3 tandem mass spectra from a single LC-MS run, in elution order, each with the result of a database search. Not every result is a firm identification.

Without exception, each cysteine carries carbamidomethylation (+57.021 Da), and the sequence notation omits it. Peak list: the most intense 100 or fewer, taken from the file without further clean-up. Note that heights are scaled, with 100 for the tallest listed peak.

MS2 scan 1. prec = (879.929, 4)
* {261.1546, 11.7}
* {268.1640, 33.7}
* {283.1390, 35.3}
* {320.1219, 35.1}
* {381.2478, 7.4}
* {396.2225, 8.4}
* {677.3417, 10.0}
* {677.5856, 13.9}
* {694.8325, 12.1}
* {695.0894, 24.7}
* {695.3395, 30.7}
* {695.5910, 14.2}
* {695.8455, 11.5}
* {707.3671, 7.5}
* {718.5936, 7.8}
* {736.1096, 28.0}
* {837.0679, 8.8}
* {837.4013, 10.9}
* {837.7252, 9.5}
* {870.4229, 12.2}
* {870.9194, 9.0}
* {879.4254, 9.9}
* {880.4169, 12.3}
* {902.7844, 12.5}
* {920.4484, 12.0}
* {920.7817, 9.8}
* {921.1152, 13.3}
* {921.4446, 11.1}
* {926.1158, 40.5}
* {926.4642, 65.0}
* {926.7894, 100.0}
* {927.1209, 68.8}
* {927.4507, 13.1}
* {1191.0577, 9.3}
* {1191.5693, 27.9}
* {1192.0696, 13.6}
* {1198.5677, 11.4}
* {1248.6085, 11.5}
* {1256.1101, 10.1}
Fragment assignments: -
Call: unknown

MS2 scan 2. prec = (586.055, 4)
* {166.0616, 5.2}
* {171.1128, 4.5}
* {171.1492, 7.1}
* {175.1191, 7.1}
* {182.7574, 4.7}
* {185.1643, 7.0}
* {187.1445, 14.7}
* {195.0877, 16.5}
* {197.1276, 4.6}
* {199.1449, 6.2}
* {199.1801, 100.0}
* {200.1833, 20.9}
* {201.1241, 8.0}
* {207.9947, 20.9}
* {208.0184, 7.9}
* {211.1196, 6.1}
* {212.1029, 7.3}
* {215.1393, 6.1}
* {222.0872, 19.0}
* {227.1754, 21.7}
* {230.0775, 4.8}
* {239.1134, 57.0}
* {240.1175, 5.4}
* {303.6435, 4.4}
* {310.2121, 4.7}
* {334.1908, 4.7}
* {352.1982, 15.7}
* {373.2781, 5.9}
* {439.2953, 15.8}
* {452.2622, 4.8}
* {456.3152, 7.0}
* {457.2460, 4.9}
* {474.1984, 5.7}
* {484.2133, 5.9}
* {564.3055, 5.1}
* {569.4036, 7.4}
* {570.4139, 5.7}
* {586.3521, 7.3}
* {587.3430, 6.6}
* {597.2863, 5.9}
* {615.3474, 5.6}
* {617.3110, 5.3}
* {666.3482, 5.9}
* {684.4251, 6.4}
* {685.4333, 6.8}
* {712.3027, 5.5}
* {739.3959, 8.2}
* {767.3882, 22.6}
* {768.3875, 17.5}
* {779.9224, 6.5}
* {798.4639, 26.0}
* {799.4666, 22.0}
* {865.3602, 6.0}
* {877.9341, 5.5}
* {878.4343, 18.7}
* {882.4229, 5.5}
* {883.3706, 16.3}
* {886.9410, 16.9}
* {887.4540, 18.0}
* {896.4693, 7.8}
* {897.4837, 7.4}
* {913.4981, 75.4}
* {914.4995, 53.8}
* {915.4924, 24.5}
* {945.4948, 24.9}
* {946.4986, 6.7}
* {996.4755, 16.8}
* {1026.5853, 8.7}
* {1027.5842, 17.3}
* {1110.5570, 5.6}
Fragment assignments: -
Call: unidentified

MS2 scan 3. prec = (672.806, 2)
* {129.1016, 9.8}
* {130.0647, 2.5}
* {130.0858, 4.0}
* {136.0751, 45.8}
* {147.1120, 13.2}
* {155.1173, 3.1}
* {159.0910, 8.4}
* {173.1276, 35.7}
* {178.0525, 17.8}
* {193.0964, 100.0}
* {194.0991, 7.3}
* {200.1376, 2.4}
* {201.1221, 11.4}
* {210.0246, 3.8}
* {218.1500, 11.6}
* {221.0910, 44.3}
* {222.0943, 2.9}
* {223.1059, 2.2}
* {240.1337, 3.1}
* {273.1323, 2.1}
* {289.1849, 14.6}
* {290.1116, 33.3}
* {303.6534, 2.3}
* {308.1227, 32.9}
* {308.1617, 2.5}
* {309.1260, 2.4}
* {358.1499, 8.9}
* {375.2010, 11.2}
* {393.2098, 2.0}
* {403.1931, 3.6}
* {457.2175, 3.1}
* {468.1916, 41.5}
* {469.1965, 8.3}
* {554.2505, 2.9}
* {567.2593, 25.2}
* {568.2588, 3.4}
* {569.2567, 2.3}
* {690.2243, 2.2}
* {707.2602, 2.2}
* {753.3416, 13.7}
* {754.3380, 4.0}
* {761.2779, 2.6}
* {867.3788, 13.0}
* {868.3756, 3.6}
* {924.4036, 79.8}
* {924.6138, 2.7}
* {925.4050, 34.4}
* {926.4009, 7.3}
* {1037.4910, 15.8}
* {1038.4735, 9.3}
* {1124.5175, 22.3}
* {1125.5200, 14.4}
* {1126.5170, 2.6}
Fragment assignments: -
Call: no reliable match

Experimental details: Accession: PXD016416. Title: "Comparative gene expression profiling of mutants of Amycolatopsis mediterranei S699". The sample material stems from Amycolatopsis mediterranei S699. Sample details: material: cells. For digestion, trypsin was used. Acquisition instrument: Q Exactive.